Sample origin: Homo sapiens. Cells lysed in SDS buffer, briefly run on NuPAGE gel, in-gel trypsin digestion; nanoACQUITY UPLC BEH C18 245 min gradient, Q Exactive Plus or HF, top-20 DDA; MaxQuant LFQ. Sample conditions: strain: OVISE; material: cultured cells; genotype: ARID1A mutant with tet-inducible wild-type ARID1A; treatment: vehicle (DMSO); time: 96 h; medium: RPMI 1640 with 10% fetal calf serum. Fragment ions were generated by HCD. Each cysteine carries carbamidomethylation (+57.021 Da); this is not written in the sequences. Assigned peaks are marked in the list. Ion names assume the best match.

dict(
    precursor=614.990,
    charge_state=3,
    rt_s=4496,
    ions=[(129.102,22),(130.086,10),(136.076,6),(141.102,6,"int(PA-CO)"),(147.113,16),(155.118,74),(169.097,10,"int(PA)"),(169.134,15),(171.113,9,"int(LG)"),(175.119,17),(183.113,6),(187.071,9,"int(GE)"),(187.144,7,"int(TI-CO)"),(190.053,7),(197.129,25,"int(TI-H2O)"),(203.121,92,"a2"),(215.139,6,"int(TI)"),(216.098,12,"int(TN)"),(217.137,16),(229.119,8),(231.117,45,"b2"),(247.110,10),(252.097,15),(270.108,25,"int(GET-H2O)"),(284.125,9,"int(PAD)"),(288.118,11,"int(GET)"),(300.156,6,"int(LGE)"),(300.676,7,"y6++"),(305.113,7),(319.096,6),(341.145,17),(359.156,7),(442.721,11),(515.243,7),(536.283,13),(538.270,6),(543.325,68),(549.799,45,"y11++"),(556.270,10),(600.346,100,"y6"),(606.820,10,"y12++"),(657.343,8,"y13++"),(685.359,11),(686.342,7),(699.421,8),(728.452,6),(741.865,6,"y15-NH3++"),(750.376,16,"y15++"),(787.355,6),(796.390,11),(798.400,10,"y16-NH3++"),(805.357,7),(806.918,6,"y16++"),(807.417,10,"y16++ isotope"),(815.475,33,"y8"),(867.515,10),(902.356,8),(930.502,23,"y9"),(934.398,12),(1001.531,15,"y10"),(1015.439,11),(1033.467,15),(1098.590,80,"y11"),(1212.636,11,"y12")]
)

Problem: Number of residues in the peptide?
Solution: The peptide has 18 residues.

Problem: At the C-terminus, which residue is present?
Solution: Glycine, G.

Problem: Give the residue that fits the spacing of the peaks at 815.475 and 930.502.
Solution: The step is 115.027; aspartate (D) has residue mass 115.027 and matches it.

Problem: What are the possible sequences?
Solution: VMLGETNPADSKPGTIRG
Est. probability: 0.90

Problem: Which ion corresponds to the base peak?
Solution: mz=600.346; ion=y6; description=the last 6 residues (PGTIRG), charge 1+

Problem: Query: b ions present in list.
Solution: b2.